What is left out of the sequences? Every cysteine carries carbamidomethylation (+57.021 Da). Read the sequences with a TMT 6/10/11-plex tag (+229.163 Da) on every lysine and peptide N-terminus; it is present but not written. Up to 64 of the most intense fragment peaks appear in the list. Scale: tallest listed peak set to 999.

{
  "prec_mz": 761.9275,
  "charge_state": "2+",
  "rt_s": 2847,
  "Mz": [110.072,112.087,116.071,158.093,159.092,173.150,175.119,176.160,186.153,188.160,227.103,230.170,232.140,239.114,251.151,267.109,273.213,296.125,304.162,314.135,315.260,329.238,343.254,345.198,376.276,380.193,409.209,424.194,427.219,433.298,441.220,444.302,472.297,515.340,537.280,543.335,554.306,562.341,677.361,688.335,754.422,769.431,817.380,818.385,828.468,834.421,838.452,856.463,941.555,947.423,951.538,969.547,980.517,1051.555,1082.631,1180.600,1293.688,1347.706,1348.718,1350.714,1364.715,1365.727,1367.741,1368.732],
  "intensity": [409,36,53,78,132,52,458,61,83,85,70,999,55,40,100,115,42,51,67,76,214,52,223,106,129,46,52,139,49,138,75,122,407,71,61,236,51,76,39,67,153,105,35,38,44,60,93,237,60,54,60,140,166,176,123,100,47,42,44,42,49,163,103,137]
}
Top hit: LEAPESILHER
Conf.: very strong, 99%
Formula: C64[13C]4H112N17[15N]O21
Intensity explained: 74%
Cleavages seen: 9 of 10
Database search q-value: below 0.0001
Species: Mus musculus
Neutral mass: 1521.840 Da
Peak identities: 110.072 = Imm-H, 112.087 = Imm-R-NH3, 158.093 = y1-NH3, 175.119 = y1, 227.103 = internal-PE, 230.170 = tag ion, 239.114 = internal-HE-CO, 251.151 = internal-LH, 267.109 = internal-HE, 296.125 = internal-PES-H2O, 304.162 = y2, 314.135 = internal-PES, 315.260 = a1, 343.254 = b1, 380.193 = internal-LHE, 424.194 = y3-NH3, 427.219 = internal-PESI, 441.220 = y3, 444.302 = a2, 472.297 = b2, 515.340 = a3, 537.280 = y4-NH3, 543.335 = b3, 554.306 = y4, 677.361 = internal-PESILH, 754.422 = y6, 769.431 = b5, 828.468 = a6, 838.452 = b6-H2O, 856.463 = b6, 941.555 = a7, 951.538 = b7-H2O, 969.547 = b7, 980.517 = y8, 1051.555 = y9, 1082.631 = b8, 1180.600 = y10

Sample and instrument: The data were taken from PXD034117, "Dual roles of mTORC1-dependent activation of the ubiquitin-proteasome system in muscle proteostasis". Sampled organism(s): Mus musculus. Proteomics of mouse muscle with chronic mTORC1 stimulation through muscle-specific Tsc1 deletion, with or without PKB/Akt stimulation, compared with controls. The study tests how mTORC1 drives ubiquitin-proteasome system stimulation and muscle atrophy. Conditions of this sample: material: skeletal muscle. Proteins were cut into peptides with trypsin. Instrument | Q Exactive HF.